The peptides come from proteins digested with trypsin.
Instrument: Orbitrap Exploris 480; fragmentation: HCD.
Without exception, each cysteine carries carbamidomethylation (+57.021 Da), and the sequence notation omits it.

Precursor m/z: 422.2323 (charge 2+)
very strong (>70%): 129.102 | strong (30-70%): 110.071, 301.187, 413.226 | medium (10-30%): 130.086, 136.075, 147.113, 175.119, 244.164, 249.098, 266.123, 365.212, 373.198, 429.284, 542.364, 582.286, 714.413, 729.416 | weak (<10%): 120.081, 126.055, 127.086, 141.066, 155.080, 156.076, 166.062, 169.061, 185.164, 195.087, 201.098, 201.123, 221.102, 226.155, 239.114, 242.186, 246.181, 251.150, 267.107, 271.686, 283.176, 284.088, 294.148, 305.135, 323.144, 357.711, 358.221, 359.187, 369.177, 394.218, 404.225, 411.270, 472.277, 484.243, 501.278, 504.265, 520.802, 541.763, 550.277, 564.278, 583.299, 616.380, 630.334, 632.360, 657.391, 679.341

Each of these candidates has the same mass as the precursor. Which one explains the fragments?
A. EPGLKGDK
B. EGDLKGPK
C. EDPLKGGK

Option B, EGDLKGPK.

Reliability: 99%
Peak identities:
m/z 129.102: y1-H2O
m/z 301.187: y3
m/z 413.226: parent-H2O++
m/z 147.113: y1
m/z 429.284: y4
m/z 130.086: y1-NH3
m/z 582.286: b6-H2O
m/z 244.164: y2
m/z 542.364: y5
m/z 714.413: y7
m/z 271.686: y5++
m/z 226.155: y2-H2O
m/z 169.061: b2-H2O
m/z 657.391: y6
m/z 411.270: y4-H2O
m/z 284.088: b3-H2O
m/z 357.711: y7++
m/z 283.176: y3-H2O
m/z 679.341: b7-H2O